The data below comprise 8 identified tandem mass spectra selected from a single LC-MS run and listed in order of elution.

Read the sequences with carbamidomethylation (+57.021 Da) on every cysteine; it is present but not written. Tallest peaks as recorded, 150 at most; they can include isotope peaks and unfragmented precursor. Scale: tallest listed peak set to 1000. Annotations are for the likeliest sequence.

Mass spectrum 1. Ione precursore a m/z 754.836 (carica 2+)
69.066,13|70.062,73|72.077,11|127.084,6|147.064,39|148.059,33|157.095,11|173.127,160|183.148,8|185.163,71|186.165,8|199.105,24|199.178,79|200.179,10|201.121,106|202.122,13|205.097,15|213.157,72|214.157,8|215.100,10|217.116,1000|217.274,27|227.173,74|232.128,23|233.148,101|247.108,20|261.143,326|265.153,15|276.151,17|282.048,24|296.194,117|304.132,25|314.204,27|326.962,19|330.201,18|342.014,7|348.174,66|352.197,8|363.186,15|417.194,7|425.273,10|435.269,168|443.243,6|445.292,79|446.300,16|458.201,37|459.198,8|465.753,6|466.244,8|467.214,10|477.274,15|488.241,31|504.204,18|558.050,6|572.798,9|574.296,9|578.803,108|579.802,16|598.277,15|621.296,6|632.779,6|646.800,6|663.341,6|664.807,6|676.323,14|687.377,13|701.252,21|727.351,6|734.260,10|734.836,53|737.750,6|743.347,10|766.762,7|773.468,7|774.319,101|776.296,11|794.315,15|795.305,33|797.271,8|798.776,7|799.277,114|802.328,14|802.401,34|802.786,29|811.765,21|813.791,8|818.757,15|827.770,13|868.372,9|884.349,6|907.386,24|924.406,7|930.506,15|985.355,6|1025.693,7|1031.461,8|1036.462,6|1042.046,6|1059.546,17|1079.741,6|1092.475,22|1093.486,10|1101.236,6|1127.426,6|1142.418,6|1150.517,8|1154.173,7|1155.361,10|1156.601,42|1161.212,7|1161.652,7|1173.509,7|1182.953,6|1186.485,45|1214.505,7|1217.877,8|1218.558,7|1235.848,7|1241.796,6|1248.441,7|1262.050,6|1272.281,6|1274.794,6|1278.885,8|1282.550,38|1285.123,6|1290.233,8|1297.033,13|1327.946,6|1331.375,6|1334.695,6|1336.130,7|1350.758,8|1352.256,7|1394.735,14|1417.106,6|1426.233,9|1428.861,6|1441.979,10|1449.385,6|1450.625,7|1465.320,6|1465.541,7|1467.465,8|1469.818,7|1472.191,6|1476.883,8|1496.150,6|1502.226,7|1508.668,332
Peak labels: y6 (794.315) | y7 +I (907.386) | y9 +GQ (1092.475) | y11(2+) +VT (646.800) | b4 (417.194) | y6-H2O (776.296) | precursor (1508.668) | y9 13C (1093.486)
Proposed peptide: TDVTGQICENTDR [strong, 90%]
Elemental formula: C58H97N19O26S | Cleavages seen: 4 of 12

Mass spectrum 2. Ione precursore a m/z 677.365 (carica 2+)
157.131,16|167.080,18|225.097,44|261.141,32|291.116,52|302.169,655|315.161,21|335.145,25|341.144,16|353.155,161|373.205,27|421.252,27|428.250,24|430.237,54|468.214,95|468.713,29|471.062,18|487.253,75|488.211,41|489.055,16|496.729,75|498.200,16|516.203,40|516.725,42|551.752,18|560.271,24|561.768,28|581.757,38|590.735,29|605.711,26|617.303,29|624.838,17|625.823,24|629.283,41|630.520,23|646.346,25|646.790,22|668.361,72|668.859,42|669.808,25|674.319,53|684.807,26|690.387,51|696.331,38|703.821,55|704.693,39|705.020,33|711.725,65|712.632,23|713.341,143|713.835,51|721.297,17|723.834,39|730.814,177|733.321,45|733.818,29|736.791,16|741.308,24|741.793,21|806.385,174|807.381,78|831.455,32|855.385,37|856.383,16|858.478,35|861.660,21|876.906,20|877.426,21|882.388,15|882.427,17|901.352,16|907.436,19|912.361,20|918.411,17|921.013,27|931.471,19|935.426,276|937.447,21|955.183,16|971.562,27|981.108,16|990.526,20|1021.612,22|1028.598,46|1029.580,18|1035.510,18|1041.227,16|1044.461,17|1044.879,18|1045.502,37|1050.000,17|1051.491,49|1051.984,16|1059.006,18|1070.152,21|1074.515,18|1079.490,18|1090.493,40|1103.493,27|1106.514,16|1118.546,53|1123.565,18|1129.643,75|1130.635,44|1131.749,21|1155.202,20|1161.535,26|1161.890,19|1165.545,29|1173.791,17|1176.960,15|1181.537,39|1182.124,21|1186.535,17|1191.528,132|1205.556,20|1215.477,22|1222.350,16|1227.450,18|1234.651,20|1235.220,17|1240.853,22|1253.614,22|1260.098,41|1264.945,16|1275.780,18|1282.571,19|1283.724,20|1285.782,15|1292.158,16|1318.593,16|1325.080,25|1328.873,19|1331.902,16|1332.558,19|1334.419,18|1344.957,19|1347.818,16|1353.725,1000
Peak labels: y8 (858.478) | y9 +L (971.562) | y10 +G (1028.598) | y11 +T (1129.643) | b2 +SH (225.097) | y12-H2O(2+) (624.838) | precursor-H2O(2+) (668.361) | precursor (1353.725) | precursor-H2O(2+) 13C (668.859)
Proposed peptide: SHTGLGNVVVTNR [strong, 90%]
Elemental formula: C56H96N20O19 | Cleavages seen: 4 of 12

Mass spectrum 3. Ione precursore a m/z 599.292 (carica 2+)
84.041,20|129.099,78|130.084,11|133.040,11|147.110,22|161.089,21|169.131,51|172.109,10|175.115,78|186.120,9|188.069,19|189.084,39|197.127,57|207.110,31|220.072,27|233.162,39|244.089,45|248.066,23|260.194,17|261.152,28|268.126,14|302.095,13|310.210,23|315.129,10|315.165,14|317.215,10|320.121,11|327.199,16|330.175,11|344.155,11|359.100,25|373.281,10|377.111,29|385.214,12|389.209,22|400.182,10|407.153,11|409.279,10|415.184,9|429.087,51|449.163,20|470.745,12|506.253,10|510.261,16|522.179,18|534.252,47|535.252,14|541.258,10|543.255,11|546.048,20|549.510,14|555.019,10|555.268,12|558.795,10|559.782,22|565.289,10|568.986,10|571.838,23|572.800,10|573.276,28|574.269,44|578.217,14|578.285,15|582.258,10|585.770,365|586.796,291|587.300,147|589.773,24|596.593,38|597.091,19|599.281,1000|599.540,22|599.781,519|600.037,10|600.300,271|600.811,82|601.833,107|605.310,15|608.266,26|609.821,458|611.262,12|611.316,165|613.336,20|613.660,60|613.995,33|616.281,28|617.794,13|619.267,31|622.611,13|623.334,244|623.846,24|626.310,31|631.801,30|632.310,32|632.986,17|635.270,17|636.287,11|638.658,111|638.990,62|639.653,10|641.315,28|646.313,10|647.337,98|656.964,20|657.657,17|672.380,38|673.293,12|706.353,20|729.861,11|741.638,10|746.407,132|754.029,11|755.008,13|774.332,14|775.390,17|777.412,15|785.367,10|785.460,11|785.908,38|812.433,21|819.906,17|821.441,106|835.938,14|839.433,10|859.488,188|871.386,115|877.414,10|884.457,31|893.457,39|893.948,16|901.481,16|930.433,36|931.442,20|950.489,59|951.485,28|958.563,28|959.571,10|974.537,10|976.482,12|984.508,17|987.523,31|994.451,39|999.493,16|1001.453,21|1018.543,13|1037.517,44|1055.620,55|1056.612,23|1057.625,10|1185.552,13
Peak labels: y5 (611.262) | y6 +Y (774.332) | y7 +P (871.386) | b3 +VNI (327.199) | y1-NH3 (130.084) | y3-H2O (315.165)
Proposed peptide: VNIPYYDGEK [strong, 90%]
Elemental formula: C55H80N12O18 | Cleavages seen: 3 of 9

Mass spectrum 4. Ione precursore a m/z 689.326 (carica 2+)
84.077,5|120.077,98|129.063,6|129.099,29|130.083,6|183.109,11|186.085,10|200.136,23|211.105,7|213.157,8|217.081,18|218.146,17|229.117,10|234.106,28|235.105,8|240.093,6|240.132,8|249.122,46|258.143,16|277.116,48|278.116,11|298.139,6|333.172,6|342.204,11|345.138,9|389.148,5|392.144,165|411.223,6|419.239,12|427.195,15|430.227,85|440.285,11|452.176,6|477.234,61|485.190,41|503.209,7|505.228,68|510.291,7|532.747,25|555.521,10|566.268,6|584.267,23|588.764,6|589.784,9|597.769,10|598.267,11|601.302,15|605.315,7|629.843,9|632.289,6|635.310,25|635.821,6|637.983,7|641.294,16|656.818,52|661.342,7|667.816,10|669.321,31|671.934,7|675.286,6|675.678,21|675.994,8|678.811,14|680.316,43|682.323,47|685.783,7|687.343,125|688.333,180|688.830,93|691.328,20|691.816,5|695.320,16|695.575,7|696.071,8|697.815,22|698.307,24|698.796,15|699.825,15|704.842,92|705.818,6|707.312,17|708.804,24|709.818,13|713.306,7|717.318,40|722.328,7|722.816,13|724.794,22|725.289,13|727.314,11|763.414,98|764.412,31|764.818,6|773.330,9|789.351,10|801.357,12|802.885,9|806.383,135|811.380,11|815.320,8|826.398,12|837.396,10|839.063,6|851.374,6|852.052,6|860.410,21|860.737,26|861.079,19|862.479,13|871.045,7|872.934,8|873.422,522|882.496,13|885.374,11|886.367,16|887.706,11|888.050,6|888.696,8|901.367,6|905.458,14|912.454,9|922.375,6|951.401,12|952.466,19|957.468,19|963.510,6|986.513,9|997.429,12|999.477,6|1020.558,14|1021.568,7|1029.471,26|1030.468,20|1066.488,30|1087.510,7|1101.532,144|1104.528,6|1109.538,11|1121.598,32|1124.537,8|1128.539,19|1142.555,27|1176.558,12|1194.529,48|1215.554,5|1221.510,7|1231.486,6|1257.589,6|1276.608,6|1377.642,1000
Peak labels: y7 (873.422) | y8 +I (986.513) | y9 +D (1101.532) | b2 +FE (277.116) | b3 +D (392.144) | b4 +I (505.228) | y2-H2O (258.143) | b5-H2O (584.267) | b6-H2O (713.306) | a2 (249.122) | a4 (477.234) | precursor-H2O(2+) (680.316) | precursor (1377.642) | int(PEEE) (485.190) | int(PEEEI) (598.267) | int(PEEEIE) (727.314)
Proposed peptide: FEDIPEEEIEK [strong, 90%]
Elemental formula: C61H92N12O24 | Cleavages seen: 3 of 10

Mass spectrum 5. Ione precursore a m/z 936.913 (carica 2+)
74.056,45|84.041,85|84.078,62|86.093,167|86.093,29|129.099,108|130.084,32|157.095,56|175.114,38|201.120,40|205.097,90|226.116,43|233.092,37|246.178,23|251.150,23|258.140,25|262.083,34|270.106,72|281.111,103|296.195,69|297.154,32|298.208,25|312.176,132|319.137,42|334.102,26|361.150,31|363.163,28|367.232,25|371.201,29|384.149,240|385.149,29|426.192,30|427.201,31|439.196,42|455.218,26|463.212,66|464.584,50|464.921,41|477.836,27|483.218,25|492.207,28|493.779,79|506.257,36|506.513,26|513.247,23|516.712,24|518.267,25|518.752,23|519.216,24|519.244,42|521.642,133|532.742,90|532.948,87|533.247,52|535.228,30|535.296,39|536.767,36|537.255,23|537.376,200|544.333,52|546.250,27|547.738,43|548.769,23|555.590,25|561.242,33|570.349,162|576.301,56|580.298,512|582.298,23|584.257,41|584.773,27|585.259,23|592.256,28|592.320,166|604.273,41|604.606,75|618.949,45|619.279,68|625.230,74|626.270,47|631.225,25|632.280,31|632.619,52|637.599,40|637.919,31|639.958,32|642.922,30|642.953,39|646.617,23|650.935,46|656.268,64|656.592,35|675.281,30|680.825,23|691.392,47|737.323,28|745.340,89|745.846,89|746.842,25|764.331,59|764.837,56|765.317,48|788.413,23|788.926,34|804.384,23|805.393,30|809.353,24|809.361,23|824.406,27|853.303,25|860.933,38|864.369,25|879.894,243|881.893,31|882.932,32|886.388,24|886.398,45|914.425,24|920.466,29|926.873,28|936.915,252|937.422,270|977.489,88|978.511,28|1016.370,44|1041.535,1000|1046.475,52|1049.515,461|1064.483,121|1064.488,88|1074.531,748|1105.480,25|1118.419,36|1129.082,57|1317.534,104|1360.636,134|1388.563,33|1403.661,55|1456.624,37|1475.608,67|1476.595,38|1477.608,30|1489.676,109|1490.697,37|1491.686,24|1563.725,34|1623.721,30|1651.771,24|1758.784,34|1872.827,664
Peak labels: y4 (463.212) | y5 +I (576.301) | y7 +TF (824.406) | y12 (1456.624) | y13(2+) +A (764.331) | y15(2+) +MI (886.398) | b2 +TM (233.092) | y1-NH3 (130.084) | y14-NH3 (1623.721) | a2 (205.097) | precursor(2+) (936.915) | precursor (1872.827) | Imm-L/I (86.093) | y13(2+) 13C (764.837) | precursor(2+) 13C (937.422)
Proposed peptide: TMIACHDGYTFISDNK [strong, 90%]
Elemental formula: C80H121N21O27S2 | Cleavages seen: 7 of 15

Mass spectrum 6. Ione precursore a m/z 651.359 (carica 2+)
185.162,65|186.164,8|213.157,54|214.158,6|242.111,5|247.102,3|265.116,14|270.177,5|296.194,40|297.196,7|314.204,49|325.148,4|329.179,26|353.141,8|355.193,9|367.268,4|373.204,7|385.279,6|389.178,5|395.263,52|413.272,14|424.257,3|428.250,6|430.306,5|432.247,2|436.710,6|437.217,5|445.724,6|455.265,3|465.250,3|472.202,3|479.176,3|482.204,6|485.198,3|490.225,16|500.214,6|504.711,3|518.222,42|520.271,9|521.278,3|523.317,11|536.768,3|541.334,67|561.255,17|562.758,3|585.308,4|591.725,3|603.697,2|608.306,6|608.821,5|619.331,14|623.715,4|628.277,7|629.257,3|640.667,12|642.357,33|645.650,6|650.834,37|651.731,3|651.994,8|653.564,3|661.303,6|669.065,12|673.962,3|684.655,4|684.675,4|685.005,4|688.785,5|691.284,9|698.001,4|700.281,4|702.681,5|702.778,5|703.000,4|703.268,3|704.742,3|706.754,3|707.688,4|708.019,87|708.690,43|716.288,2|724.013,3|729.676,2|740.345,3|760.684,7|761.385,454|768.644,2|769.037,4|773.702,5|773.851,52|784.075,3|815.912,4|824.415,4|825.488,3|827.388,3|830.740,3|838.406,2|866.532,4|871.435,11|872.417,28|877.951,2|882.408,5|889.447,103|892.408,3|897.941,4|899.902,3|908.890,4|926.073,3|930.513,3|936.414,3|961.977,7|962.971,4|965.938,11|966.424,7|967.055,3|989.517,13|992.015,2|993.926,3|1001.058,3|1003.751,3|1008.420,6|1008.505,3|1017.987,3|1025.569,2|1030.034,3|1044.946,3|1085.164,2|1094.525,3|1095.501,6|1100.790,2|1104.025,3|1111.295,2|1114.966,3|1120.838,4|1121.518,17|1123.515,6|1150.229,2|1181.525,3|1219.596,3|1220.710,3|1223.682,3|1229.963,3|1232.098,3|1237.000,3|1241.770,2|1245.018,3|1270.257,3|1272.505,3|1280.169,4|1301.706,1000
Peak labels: y3 +EPK (373.204) | y4 +F (520.271) | y7 +PGS (761.385) | y8 +Q (889.447) | b2 +VI (213.157) | b3 +T (314.204) | b4 +V (413.272) | b5 +Q (541.334) | y3-H2O (355.193) | y8-H2O (871.435) | y8-NH3 (872.417) | y8-NH3(2+) (436.710) | y10-NH3(2+) (536.768) | b3-H2O (296.194) | b4-H2O (395.263) | b5-H2O (523.317) | a2 (185.162) | a4 (385.279) | precursor-H2O(2+) (642.357) | precursor (1301.706) | int(PGS) (242.111) | int(TVQ) (329.179) | int(PGSF) (389.178) | int(PGSFE) (518.222) | a2 13C (186.164) | b2 13C (214.158) | b3-H2O 13C (297.196) | y4 13C (521.278)
Proposed peptide: VITVQPGSFEPK [strong, 90%]
Elemental formula: C60H96N14O18 | Cleavages seen: 6 of 11

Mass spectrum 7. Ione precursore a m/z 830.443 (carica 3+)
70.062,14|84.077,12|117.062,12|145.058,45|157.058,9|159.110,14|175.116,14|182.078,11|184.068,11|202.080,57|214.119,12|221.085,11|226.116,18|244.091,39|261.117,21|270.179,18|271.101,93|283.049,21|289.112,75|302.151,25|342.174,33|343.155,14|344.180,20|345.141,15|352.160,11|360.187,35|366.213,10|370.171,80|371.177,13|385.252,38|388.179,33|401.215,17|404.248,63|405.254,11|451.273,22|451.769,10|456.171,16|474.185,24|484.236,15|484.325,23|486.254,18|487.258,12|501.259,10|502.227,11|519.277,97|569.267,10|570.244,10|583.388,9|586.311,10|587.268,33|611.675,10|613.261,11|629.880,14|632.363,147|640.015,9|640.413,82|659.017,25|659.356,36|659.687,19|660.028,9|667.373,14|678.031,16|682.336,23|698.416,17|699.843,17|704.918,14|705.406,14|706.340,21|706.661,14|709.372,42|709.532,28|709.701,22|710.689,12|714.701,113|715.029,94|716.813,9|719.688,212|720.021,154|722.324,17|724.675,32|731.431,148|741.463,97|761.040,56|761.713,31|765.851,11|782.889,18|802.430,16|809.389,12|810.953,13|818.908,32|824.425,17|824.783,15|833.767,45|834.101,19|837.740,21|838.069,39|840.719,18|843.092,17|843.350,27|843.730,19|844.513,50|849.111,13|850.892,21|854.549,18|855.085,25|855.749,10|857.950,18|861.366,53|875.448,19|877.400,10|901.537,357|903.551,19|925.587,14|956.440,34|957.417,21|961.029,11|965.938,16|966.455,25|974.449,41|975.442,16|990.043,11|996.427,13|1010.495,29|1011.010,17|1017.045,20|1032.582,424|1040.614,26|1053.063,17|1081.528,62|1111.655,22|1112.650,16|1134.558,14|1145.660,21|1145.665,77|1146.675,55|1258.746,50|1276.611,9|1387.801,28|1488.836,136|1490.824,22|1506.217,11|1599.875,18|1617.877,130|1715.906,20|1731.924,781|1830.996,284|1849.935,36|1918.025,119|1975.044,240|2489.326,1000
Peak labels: y3 +PLR (385.252) | y4 +V (484.325) | y5 +V (583.388) | y6 +G (640.413) | y7 +T (741.463) | y8 +L (854.549) | y9 +A (925.587) | y10 +D (1040.614) | y11 +A (1111.655) | y14(2+) +PSI (704.918) | b3 +LNN (342.174) | b9 (1081.528) | b14(2+) (782.889) | b17 +ALT (1849.935) | b20(2+) +GVV (1053.063) | y16-NH3 (1617.877) | b6-NH3 (709.372) | b15-H2O(2+) (809.389) | precursor-NH3(3+) (824.783) | y11 13C (1112.650)
Proposed peptide: LNNIDREPEPSIADALTGVVPLR [strong, 90%]
Elemental formula: C108H181N31O36 | Cleavages seen: 11 of 22

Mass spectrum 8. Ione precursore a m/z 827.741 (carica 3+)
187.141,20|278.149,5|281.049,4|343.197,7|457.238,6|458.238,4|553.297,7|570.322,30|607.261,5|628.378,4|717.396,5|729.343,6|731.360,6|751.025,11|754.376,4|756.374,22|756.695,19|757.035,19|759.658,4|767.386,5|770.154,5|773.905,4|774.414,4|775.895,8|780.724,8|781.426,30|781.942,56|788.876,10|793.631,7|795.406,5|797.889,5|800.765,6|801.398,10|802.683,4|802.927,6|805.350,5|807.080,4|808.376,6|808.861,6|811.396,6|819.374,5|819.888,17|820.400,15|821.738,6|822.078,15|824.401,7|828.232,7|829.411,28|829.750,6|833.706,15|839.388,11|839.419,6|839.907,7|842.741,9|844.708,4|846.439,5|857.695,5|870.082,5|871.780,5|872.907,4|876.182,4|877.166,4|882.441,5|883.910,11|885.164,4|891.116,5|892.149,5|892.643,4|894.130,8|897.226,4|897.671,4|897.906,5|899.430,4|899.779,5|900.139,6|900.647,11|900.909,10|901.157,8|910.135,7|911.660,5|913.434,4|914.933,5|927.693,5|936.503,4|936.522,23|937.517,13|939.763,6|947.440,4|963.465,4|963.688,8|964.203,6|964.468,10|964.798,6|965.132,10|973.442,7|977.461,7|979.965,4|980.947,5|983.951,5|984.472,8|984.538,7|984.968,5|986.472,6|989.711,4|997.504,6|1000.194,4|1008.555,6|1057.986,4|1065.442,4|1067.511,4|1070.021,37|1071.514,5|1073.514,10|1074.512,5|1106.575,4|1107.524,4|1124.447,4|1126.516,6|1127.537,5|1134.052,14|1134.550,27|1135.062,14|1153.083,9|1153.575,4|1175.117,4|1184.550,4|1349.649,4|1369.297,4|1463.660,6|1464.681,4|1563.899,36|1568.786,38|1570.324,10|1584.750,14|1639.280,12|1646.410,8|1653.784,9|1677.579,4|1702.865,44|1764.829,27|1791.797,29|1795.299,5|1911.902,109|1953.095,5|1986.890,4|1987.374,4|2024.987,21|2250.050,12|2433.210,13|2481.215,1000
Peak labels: y6 (729.343) | y8 +AV (899.430) | y9 +S (986.472) | y10 +S (1073.514) | y13 +DFQ (1463.660) | y14(2+) +L (788.876) | y15(2+) +T (839.388) | y16 +S (1764.829) | y17 +F (1911.902) | y18 +L (2024.987) | y19(2+) +N (1070.021) | y20(2+) +Q (1134.052) | y20(3+) (756.374) | b3 +TLQ (343.197) | b4 +N (457.238) | b5 +L (570.322) | b6 +F (717.396) | y7-NH3 (811.396) | y11-NH3 (1184.550) | y17-H2O(2+) (947.440) | y20-NH3 (2250.050) | b5-NH3 (553.297) | a2 (187.141) | precursor-H2O(3+) (821.738) | precursor-NH3(3+) (822.078) | precursor (2481.215) | b4 13C (458.238) | y10 13C (1074.512) | y20(2+) 13C (1134.550)
Proposed peptide: TLQNLFSTLDFQSSAVQAHDMK [strong, 90%]
Elemental formula: C108H169N29O36S | Cleavages seen: 12 of 21

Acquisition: Organism(s): Cuniculiplasma divulgatum. The sample: strain: S5 (JCM 30642T); material: cells; medium: modified DSMZ medium 88. Digestion: trypsin.